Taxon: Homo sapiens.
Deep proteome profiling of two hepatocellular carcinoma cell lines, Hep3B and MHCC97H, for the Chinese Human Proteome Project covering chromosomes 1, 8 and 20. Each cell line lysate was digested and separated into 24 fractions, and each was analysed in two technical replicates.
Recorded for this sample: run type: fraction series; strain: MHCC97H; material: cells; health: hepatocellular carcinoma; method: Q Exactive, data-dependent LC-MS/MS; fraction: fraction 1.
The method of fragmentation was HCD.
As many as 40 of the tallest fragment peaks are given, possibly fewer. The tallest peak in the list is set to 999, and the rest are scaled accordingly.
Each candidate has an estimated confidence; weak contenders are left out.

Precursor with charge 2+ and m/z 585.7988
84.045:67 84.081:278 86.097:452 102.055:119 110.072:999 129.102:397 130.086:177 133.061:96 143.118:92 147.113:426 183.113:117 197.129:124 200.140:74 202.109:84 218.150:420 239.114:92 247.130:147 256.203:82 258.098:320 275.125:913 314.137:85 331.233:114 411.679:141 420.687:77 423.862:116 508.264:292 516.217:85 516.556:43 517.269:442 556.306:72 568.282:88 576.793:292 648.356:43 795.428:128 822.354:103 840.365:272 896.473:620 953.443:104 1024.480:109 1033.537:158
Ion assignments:
- y1, 147.11
- y2, 218.15
- y3, 331.23
- y6, 648.36
- y7, 795.43
- y8, 896.47
- y9, 1033.54
- y9²⁺, 517.27
- b2, 275.13
- b7, 840.37
- b7²⁺, 420.69
- b8, 953.44
- b9, 1024.48
- y1-H2O, 129.10
- y1-NH3, 130.09
- y2-H2O, 200.14
- y9-H2O²⁺, 508.26
- b7-H2O, 822.35
- b7-H2O²⁺, 411.68
- a2, 247.13
- p-H2O²⁺, 576.79
- HT internal, 239.11
- imm(E-H2O), 84.05
- imm(K-NH3), 84.08
- imm(L/I), 86.10
- imm(E), 102.06
- imm(H), 110.07
Proposed peptides:
  HHTFSTEIAK | 99%
Chemical formula: C52H79N15O16; Matched intensity: 84%; Cleavages seen: 7 of 9; Precursor neutral mass: 1169.583 Da